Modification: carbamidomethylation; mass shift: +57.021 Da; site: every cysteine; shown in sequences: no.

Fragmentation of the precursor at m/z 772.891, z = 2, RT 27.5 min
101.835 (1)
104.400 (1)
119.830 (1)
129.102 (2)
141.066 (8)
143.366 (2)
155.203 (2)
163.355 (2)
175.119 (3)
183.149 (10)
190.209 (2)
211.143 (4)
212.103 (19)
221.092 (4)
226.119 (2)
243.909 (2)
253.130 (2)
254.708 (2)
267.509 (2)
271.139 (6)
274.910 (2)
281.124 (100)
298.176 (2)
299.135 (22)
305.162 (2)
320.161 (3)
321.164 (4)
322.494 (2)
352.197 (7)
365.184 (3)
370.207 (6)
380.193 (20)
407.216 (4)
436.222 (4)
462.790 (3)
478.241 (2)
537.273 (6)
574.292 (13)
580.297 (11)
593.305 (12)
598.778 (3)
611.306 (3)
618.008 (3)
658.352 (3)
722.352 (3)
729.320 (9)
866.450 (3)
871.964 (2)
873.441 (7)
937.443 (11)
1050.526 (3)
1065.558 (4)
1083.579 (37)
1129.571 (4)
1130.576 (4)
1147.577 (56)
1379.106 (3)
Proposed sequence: [Delta:H(2)C(2)]-GGASVPLSQNATAM[Oxidation]AK
Assignment confidence: fairly confident, 85%
Not ruled out: n/a
Explained intensity: 75% | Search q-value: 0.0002 | Precursor neutral mass: 1543.767 Da
Identified fragments:
- y3, 365.184
- y4, 436.222
- y5, 537.273
- y7, 722.352
- y9, 937.443
- y10, 1050.526
- y11, 1147.577
- y11^2, 574.292
- b2, 141.066
- b3, 212.103
- b4, 299.135
- y1-H2O, 129.102
- y7-CH4SO, 658.352
- y9-CH4SO, 873.441
- y11-CH4SO, 1083.579
- y11-H2O, 1129.571
- b4-H2O, 281.124
- b5-H2O, 380.193
- a4, 271.139
- int(PL-CO), 183.149
- int(PL), 211.143
- int(PLS), 298.176
- y11-H2O isotope, 1130.576

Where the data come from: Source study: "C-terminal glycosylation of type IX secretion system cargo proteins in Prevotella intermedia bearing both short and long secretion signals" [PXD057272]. Origin (species): Prevotella intermedia ATCC 25611 = DSM 20706. The sample: strain: ATCC 25611; medium: brain-heart infusion and tryptic soy broth with hemin, vitamin K and cysteine; time: 24 h growth. Digestion enzyme: trypsin. Recorded on Orbitrap Fusion Lumos.